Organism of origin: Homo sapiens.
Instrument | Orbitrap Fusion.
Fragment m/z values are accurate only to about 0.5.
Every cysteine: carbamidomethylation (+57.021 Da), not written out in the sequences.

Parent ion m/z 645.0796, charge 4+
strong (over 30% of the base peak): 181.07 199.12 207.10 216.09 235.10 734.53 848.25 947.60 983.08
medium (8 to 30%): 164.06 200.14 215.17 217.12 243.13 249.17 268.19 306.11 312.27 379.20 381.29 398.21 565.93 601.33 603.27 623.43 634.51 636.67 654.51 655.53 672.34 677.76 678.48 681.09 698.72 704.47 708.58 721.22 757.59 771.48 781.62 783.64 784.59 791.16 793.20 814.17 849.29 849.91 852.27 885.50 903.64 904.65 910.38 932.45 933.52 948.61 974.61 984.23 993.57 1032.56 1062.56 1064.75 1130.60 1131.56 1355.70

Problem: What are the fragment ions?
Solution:
y2 +LK(+8.01)	268.19
y3 +I	381.29
y6 +SSV	654.51
y9 +DSH	993.57
y10 +H	1130.60
y11^2+ +H	634.51
y12^2+ +S	677.76
y13^2+ +L	734.53
y14^2+ +L	791.16
y15^2+ +N	848.25
y17^2+ +AQ	947.60
y18^2+ +A	983.08
y19^2+ +Y	1064.75
b2 +SQ	216.09
b3 +Y	379.20
b14^2+	793.20
b2-NH3	199.12
b11-H2O^2+	603.27
y10^2+ or y15^3+	565.93
y10 isotope	1131.56

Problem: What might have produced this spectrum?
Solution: SQYAYAAQNLLSHHDSHSSVILK(+8.01)
Confidence in the match: 99%

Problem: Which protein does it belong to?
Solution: Cyclin-T1 (CCNT1, O60563), residues 416 to 438.